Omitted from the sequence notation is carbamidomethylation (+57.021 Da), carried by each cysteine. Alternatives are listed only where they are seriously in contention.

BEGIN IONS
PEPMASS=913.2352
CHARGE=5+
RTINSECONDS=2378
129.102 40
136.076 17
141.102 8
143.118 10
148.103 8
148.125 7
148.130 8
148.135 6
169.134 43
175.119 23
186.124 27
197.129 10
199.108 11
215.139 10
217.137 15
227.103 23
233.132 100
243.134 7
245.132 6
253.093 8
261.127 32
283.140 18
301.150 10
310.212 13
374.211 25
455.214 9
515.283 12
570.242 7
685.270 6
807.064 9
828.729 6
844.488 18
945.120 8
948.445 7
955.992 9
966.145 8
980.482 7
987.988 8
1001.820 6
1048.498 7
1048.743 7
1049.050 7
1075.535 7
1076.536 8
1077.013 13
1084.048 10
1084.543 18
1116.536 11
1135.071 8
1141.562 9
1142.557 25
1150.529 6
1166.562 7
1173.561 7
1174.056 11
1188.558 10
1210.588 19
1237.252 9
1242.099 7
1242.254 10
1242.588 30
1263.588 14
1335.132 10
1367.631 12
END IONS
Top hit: M[Oxidation]ILTDGKPEIDDDTGLVSYHDQQGNAM[Oxidation]QINRDDVSQIIER (uncertain, 60%)
Neutral mass: 4561.140 Da
Annotated peaks:
136.076: immonium Y
175.119: y1
197.129: b2-CH4SO
233.132: a2
261.127: b2
301.150: DGK internal
310.212: b3-CH4SO
374.211: b3
455.214: PEID internal
570.242: PEIDD internal
685.270: PEIDDD internal
844.488: y7
955.992: y17-CH4SO^2
987.988: y17^2
1141.562: y20-CH4SO^2
1173.561: y20^2
1174.056: y20^2 isotope
1242.099: y21^2

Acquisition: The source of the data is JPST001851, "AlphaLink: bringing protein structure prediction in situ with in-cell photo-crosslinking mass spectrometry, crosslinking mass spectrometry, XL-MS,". Sample species: Escherichia coli. Escherichia coli K12 cells were grown with the photo-reactive amino acid photo-leucine and UV crosslinked in vivo; the membrane fraction was digested and crosslinked peptides enriched by strong cation exchange and size-exclusion chromatography. The crosslinks serve as distance restraints for AlphaLink, a modified AlphaFold2 that integrates experimental contacts into structure prediction. The digest was prepared with trypsin. The measurements were made on Orbitrap Fusion Lumos.